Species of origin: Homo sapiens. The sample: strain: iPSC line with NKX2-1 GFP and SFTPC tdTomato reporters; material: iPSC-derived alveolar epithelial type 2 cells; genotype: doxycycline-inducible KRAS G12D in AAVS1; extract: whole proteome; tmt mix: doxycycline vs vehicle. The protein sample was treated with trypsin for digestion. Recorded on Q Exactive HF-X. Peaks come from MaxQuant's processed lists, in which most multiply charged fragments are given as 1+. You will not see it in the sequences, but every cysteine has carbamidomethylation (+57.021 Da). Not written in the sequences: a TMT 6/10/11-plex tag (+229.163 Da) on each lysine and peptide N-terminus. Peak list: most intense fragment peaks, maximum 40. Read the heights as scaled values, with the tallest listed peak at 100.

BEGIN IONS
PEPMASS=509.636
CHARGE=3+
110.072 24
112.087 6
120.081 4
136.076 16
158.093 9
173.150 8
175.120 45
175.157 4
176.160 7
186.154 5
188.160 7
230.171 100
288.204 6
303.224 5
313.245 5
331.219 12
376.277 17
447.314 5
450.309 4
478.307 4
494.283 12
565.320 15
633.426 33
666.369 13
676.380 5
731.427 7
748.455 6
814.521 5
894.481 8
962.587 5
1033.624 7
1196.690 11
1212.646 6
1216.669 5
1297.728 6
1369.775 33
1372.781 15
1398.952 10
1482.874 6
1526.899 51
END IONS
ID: TYATIDKTR (0.99)
Elemental formula: C62[13C]8H117N15[15N]2O20
Monoisotopic mass: 1525.8870 Da
Intensity explained: 65%
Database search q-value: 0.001
Marked peaks: Imm-R-NH3 112.09 | Imm-Y 136.08 | y1-NH3 158.09 | y1 175.12 | tag ion 230.17 | a1 303.22 | b1 331.22 | b2 494.28 | b3 565.32 | y3 633.43 | b4 666.37 | y4-NH3 731.43 | y4 748.46 | b6 894.48 | y6 962.59 | y7 1033.62 | y8 1196.69 | p 1526.90